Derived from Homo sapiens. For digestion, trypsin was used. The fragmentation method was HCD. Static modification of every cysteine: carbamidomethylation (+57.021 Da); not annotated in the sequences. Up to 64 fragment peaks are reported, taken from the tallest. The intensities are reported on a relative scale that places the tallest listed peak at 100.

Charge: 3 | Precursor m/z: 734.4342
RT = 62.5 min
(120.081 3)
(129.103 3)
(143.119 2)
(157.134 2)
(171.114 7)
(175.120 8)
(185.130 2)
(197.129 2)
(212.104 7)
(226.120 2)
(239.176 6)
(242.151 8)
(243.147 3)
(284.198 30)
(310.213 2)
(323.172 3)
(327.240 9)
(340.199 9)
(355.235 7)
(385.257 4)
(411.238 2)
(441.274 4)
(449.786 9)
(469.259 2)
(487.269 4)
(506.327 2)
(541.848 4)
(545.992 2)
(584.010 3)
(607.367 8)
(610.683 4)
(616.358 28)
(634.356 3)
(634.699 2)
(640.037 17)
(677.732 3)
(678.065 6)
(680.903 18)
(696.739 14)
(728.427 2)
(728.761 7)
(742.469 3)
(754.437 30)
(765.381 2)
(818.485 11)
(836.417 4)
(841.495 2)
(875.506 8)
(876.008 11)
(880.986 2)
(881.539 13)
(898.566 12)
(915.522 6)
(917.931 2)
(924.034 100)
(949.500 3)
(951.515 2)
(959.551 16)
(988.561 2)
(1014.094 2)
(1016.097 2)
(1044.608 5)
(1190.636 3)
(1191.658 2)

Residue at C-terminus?
Arginine [R].

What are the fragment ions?
175.120: y1 +R, 385.257: y3 +PL, 898.566: y7, 449.786: y7^2, 506.327: y8^2 +I, 541.848: y9^2 +A, 607.367: y10^2 +M, 680.903: y11^2 +F, 754.437: y12^2 +F, 818.485: y13^2 +K, 875.506: y14^2 +N, 924.034: y15^2 +P, 959.551: y16^2 +A, 640.037: y16^3, 1016.097: y17^2 +L, 677.732: y17^3, 1044.608: y18^2 +G, 696.739: y18^3, 171.114: b2 +LG, 284.198: b3 +L, 355.235: b4 +A, 841.495: b8, 988.561: b9 +F, 1190.636: b11 +MA, 1014.094: b18^2, 881.539: y7-NH3, 441.274: y7-NH3^2, 915.522: y15-NH3^2, 143.119: a2, 327.240: a4, 728.427: prec-H2O^3, 728.761: prec-NH3^3, 157.134: int. LA-CO, 185.130: int. LA, 212.104: int. PN, 242.151: int. GLA, 243.147: int. NK, 340.199: int. PNK, 411.238: int. APNK, 487.269: int. PNKF, 765.381: int. PNKFFM, 120.081: immonium F, 678.065: y17^3 isotope, 876.008: y14^2 isotope

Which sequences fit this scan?
1. LGLAPNKFFMAIPFIRPLR (0.99)